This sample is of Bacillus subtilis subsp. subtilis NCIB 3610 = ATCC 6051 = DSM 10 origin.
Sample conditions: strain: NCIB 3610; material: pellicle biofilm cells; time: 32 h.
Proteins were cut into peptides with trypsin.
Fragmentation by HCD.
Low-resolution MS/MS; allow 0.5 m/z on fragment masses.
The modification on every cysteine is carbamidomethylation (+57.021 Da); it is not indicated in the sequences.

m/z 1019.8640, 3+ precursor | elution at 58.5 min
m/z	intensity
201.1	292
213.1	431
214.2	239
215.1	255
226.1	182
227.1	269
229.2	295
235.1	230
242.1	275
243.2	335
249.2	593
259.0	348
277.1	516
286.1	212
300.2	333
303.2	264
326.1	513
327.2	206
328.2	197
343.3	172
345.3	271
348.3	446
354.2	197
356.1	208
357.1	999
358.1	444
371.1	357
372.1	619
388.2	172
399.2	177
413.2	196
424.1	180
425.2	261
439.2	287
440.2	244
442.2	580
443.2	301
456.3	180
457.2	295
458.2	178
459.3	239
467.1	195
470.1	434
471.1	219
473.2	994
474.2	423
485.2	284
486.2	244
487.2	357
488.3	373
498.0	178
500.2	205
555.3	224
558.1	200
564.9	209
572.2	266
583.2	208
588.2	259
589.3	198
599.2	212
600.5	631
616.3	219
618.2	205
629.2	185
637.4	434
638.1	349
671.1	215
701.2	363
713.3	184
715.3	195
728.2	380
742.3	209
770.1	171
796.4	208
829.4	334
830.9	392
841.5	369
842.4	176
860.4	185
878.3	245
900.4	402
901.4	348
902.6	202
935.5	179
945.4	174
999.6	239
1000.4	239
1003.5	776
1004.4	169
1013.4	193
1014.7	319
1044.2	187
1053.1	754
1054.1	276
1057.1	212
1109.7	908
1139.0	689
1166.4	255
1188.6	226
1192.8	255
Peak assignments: y2 +RK at 303.2, y4 +GI at 473.2, y5 +D at 588.2, y6 +L at 701.2, y7 +Q at 829.4, y8 +A at 900.4, y9 +L at 1013.4, y11++ +PY at 637.4, y19++ at 1003.5, b3 +AAV at 242.1, b4 +D at 357.1, b5 +I at 470.1, b6 +E at 599.2, b7 +E at 728.2, b8 +L at 841.5, y4 isotope at 474.2, b8 isotope at 842.4
ID: AAVDIEELIVNGDTASADPYLAQLDGIRK
ID confidence: very high, 99%
PTMs: none; Calculated mass: 3056.5666 Da; Error: +1.2 ppm; Share of listed intensity explained: 23%; Backbone bonds with an ion: 15 of 28; Measured neutral mass: 3056.570 Da